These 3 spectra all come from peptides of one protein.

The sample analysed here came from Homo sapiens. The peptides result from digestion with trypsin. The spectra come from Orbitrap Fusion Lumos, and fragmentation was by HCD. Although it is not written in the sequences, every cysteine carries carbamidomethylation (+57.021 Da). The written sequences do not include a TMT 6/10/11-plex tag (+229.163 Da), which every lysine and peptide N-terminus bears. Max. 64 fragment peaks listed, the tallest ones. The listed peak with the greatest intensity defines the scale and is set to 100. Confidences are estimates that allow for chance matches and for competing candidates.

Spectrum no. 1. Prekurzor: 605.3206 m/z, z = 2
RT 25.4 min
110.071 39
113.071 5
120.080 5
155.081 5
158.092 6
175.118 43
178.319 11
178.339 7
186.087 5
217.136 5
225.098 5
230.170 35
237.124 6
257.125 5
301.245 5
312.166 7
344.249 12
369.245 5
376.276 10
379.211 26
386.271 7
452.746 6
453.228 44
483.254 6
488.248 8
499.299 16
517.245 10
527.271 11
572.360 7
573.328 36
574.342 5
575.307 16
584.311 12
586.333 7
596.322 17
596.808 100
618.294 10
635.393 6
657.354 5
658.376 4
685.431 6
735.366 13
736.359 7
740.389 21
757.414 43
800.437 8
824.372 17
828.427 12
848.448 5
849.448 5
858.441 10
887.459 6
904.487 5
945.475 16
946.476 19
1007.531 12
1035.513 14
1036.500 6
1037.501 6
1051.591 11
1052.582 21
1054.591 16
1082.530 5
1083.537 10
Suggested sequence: RAGAGDFMR
Assignment confidence: fairly confident
Fragment assignments: [(175.118, "y(1)+"), (453.228, "y(3)+"), (824.372, "y(8)+"), (386.271, "b(1)+"), (757.414, "b(6)+"), (379.211, "b(6)++"), (904.487, "b(7)+"), (452.746, "b(7)++"), (158.092, "y(1)-NH3+"), (740.389, "b(6)-NH3+"), (887.459, "b(7)-NH3+"), (596.322, "parent-H2O++"), (596.808, "parent-NH3++"), (186.087, "int(GAG)"), (257.125, "int(AGAG)"), (120.080, "imm(F)"), (230.170, "cleaved tag")]

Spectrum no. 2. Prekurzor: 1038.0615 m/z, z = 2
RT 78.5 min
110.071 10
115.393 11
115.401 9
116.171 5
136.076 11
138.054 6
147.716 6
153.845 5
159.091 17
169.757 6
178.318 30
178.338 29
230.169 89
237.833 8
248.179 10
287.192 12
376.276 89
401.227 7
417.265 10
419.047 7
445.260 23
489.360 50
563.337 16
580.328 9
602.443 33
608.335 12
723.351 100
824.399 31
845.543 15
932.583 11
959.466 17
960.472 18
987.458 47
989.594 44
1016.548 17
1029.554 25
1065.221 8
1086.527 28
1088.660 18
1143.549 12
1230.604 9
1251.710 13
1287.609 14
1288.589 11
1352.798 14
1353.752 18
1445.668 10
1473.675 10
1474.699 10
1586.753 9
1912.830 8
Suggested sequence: GGTYDTYVGSGWLIK
Assignment confidence: confident
Fragment assignments: [(376.276, "y(1)+"), (489.360, "y(2)+"), (602.443, "y(3)+"), (845.543, "y(5)+"), (932.583, "y(6)+"), (989.594, "y(7)+"), (1088.660, "y(8)+"), (1251.710, "y(9)+"), (1352.798, "y(10)+"), (287.192, "b(1)+"), (445.260, "b(3)+"), (608.335, "b(4)+"), (723.351, "b(5)+"), (824.399, "b(6)+"), (987.458, "b(7)+"), (1086.527, "b(8)+"), (1143.549, "b(9)+"), (1230.604, "b(10)+"), (1287.609, "b(11)+"), (1473.675, "b(12)+"), (1586.753, "b(13)+"), (417.265, "a(3)+"), (580.328, "a(4)+"), (959.466, "a(7)+"), (1029.554, "parent-NH3++"), (136.076, "imm(Y)"), (159.091, "imm(W)"), (230.169, "cleaved tag"), (960.472, "a(7)+ 13C")]

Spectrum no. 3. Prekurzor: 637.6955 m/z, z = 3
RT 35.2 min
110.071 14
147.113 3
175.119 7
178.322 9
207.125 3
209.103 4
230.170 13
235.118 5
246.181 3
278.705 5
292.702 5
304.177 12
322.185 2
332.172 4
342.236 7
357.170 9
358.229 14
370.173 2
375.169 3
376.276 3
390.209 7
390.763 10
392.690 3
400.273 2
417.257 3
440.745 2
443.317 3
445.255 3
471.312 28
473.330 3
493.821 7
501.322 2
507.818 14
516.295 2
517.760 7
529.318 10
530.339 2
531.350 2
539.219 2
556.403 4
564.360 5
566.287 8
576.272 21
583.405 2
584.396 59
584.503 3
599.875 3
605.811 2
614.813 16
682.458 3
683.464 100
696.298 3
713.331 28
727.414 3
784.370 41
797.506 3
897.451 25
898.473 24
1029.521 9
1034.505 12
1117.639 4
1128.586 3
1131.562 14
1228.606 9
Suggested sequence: QLIVPPHLAHGESGAR
Assignment confidence: confident
Fragment assignments: [(175.119, "y(1)+"), (390.209, "y(4)+"), (576.272, "y(6)+"), (713.331, "y(7)+"), (357.170, "y(7)++"), (784.370, "y(8)+"), (392.690, "y(8)++"), (897.451, "y(9)+"), (1034.505, "y(10)+"), (517.760, "y(10)++"), (1131.562, "y(11)+"), (566.287, "y(11)++"), (1228.606, "y(12)+"), (614.813, "y(12)++"), (358.229, "b(1)+"), (471.312, "b(2)+"), (584.396, "b(3)+"), (683.464, "b(4)+"), (507.818, "b(7)++"), (564.360, "b(8)++"), (599.875, "b(9)++"), (696.298, "y(7)-NH3+"), (605.811, "y(12)-H2O++"), (443.317, "a(2)+"), (556.403, "a(3)+"), (207.125, "int(PH-CO)"), (209.103, "int(AH)"), (235.118, "int(PH)"), (322.185, "int(HLA)"), (332.172, "int(PPH)"), (445.255, "int(PPHL)"), (516.295, "int(PPHLA)"), (110.071, "imm(H)"), (230.170, "cleaved tag")]

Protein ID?
Peptidyl-prolyl cis-trans isomerase FKBP10 (FKBP10, Q96AY3).

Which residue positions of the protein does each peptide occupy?
GGTYDTYVGSGWLIK (198-212), RAGAGDFMR (282-290), QLIVPPHLAHGESGAR (453-468).

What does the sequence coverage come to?
7% coverage, from 40 of 582 residues.